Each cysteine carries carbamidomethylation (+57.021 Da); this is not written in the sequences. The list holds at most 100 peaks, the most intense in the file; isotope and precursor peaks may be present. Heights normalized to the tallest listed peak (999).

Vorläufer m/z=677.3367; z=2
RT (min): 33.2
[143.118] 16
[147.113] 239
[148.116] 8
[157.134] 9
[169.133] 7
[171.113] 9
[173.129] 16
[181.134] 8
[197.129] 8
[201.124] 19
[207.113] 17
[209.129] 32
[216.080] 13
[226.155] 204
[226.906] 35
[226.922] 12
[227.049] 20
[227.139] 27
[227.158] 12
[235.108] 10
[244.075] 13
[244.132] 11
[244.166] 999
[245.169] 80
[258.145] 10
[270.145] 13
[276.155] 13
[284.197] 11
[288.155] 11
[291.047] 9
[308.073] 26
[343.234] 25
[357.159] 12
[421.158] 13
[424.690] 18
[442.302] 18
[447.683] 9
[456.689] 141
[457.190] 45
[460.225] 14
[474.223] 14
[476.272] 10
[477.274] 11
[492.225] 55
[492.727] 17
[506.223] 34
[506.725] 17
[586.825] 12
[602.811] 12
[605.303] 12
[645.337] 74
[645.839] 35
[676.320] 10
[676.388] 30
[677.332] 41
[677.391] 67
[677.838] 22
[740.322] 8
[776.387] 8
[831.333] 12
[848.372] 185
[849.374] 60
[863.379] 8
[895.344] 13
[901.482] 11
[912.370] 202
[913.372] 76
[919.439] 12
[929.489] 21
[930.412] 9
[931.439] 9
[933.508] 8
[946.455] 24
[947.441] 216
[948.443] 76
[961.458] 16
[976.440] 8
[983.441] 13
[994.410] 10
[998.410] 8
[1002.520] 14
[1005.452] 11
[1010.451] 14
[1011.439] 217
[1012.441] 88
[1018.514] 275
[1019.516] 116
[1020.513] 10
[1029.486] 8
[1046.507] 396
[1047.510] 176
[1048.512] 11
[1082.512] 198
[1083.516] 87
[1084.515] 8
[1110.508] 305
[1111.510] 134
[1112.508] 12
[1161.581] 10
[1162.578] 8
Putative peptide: CM[Oxidation]LYRGDVVPK
Estimated probability: 99%
Close rivals: n/a
Modifications: oxidation on M2; Explained intensity: 79%; Bonds covered: 7 of 10; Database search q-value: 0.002; Order not fixed by the main ion series: C1-M2, Y4-R5, G6-D7
Identified fragments: {"147.113": "y1", "148.116": "y1 isotope", "169.133": "int(VP-CO)", "197.129": "int(VP)", "226.155": "y2-H2O", "227.139": "y2-NH3", "244.075": "b2-CH4SO", "244.166": "y2", "245.169": "y2 isotope", "308.073": "b2", "343.234": "y3", "357.159": "b3-CH4SO", "421.158": "b3", "442.302": "y4", "447.683": "b7-H2O²⁺", "456.689": "b7²⁺", "457.190": "b7²⁺ isotope", "506.223": "b8²⁺", "506.725": "b8²⁺ isotope", "645.337": "parent-CH4SO²⁺", "645.839": "parent-CH4SO²⁺ isotope", "676.320": "b5-CH4SO", "677.332": "parent²⁺", "677.838": "parent²⁺ isotope", "740.322": "b5", "848.372": "b7-CH4SO", "849.374": "b7-CH4SO isotope", "895.344": "b7-NH3", "912.370": "b7", "913.372": "b7 isotope", "933.508": "y8", "947.441": "b8-CH4SO", "948.443": "b8-CH4SO isotope", "983.441": "a8", "994.410": "b8-NH3", "1011.439": "b8", "1012.441": "b8 isotope", "1046.507": "b9-CH4SO", "1047.510": "b9-CH4SO isotope", "1048.512": "b9-CH4SO 2nd isotope", "1082.512": "a9", "1083.516": "a9 isotope", "1084.515": "a9 2nd isotope", "1110.508": "b9", "1111.510": "b9 isotope", "1112.508": "b9 2nd isotope"}

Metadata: Protease for the digest: trypsin. For these measurements the instrument was Orbitrap Exploris 480 and fragmentation was done by HCD.